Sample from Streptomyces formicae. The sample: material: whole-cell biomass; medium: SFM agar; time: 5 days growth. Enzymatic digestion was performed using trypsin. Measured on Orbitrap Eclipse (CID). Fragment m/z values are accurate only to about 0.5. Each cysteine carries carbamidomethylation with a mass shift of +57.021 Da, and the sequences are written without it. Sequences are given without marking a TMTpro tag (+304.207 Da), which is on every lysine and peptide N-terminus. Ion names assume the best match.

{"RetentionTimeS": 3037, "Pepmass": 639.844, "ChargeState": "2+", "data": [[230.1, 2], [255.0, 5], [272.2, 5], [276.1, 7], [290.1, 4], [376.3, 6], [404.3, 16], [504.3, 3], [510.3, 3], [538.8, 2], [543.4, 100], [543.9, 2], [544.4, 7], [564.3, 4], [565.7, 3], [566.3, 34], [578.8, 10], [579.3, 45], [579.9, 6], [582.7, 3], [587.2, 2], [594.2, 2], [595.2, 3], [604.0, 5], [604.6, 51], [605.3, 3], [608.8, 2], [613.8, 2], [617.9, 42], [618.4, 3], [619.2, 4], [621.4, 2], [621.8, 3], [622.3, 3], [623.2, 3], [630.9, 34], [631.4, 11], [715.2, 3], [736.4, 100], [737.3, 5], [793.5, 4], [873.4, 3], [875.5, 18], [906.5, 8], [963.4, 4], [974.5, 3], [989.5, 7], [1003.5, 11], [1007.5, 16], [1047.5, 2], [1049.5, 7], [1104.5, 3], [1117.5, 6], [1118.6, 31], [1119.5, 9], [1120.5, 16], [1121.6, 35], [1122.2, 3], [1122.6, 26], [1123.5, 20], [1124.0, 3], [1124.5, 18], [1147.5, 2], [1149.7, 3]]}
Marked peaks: 272.2 [y2 +PR], 543.4 [y5 +GLT], 875.5 [y8 +CGD], 404.3 [b1 +V], 564.3 [b2 +C], 621.4 [b3 +G], 736.4 [b4 +D], 793.5 [b5 +G], 906.5 [b6 +L], 1007.5 [b7 +T], 1104.5 [b8 +P], 989.5 [b7-H2O], 376.3 [a1], 630.9 [prec-H2O²⁺], 737.3 [b4 iso1]
Candidates, best first:
  VCGDGLTPR: 99%
PTMs: only the fixed ones
Chemical formula: C47[13C]7H92N14[15N]2O17S
Calculated monoisotopic mass: 1277.6723 Da
Matched intensity: 41%
Backbone bonds with an ion: 8 of 8
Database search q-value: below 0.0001